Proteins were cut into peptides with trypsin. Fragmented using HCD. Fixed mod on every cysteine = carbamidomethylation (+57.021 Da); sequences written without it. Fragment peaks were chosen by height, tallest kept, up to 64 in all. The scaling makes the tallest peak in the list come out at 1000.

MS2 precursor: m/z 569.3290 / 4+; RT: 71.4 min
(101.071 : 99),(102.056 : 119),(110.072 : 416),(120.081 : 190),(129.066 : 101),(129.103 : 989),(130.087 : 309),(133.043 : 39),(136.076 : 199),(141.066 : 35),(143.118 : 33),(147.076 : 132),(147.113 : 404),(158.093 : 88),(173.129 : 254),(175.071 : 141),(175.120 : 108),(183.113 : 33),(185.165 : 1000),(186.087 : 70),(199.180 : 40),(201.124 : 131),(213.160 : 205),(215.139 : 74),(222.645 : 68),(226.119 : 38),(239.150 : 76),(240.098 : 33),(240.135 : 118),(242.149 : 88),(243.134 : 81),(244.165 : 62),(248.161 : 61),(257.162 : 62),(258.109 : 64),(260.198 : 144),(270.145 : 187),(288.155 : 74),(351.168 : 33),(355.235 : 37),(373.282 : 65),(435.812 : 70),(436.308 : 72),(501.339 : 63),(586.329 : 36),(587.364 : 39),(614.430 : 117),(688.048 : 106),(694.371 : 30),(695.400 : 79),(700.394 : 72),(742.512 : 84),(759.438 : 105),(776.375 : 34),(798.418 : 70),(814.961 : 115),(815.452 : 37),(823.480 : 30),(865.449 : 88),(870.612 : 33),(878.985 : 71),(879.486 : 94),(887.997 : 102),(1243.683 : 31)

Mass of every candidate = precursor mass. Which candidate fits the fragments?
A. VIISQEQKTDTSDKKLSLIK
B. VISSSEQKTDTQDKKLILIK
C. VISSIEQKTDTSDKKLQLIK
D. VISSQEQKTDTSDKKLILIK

Best fit: C

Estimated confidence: very high
Fragment ions:
y1: 147.113
y2: 260.198
y3: 373.282
y4: 501.339
y5: 614.430
y6: 742.512
y7: 870.612
y7^2+: 435.812
y10^2+: 587.364
y12^2+: 695.400
y13^2+: 759.438
y14^2+: 823.480
y15^2+: 887.997
y18^3+: 688.048
b2: 213.160
y1-18: 129.103
y1-17: 130.087
y14-17^2+: 814.961
y15-17^2+: 879.486
b16-17^2+: 878.985
a2: 185.165
int(SS-28): 147.076
int(IS-28): 173.129
int(SS): 175.071
int(IS-18): 183.113
int(IS): 201.124
int(IE-28): 215.139
int(EQ-18): 240.098
int(LQ): 242.149
int(IE): 243.134
int(QK): 257.162
int(EQ): 258.109
int(ISS-18): 270.145
int(ISS): 288.155
int(LQL): 355.235
immonium Q: 101.071
immonium E: 102.056